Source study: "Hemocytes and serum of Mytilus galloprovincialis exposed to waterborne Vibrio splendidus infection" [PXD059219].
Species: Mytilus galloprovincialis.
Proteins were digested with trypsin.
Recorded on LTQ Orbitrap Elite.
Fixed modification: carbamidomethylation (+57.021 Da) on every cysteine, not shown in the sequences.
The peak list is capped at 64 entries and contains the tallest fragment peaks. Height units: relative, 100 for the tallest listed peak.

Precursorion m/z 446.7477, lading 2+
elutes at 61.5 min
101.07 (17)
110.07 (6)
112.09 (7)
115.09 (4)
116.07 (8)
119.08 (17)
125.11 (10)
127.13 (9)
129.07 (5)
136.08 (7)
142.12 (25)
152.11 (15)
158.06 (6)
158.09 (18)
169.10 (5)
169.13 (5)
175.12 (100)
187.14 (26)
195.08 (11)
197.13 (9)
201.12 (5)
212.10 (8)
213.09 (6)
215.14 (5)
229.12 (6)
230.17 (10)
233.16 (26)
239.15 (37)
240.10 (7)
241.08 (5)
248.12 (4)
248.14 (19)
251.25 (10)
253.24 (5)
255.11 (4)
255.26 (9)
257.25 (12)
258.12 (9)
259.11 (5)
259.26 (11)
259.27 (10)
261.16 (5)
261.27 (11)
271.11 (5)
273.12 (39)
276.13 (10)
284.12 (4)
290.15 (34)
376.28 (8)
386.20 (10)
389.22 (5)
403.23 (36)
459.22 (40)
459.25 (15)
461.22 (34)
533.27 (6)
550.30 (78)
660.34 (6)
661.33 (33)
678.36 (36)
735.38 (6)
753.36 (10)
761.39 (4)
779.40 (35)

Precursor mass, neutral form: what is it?
Neutral mass = 2 × (m/z − 1.00728) = 891.481 Da.

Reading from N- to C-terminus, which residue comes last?
Arginine, symbol R.

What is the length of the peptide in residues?
The peptide is 7 residues long.

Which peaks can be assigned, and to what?
ion	m/z
imm. Q	101.07
imm. R-NH3	112.09
y1-NH3	158.09
y1	175.12
a2	187.14
b2-H2O	197.13
internal ID-CO	201.12
b2	215.14
internal ID	229.12
internal FI-CO	233.16
internal QF-CO	248.14
internal FI	261.16
y2-NH3	273.12
internal QF	276.13
y2	290.15
y3-NH3	386.20
internal QFI	389.22
y3	403.23
y4-NH3	533.27
y4	550.30
y5-H2O	660.34
y5-NH3	661.33
y5	678.36
y6-H2O	761.39
y6	779.40

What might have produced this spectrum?
LTQFIDR
Est. probability: 0.98

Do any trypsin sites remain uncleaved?
No.

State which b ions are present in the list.
b2.

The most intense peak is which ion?
m/z 175.12 is labelled y1, which refers to the last residue (R), charge 1+.